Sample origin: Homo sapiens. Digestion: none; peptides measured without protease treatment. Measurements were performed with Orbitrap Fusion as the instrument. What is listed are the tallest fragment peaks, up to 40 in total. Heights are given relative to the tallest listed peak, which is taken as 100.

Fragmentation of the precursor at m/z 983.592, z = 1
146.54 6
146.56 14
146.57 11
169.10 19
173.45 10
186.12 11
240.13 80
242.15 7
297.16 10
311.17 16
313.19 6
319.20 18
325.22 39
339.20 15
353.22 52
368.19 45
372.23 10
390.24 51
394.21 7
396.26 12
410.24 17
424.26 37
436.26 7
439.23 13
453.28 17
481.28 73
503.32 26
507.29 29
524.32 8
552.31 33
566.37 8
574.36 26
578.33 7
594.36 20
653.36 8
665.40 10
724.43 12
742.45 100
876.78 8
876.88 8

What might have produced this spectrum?
GAIPAAIATAK, near certain

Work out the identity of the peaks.
319.20 y(3); 390.24 y(4); 503.32 y(5); 574.36 y(6); 742.45 y(8); 242.15 b(3); 339.20 b(4); 410.24 b(5); 481.28 b(6); 594.36 b(7); 665.40 b(8); 372.23 y(4)-H2O; 724.43 y(8)-H2O; 453.28 a(6); 566.37 a(7); 169.10 int PA; 240.13 int PAA; 353.22 int AIPA; 424.26 int PAAIA

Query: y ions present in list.
y3, y4, y5, y6 and y8.

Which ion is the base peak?
The m/z 742.45 peak is y(8), meaning the last 8 residues (PAAIATAK), charge 1+.

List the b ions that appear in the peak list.
b3, b4, b5, b6, b7 and b8.

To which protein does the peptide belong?
UBX domain-containing protein 4 (UBXN4, Q92575), residues 6 to 16.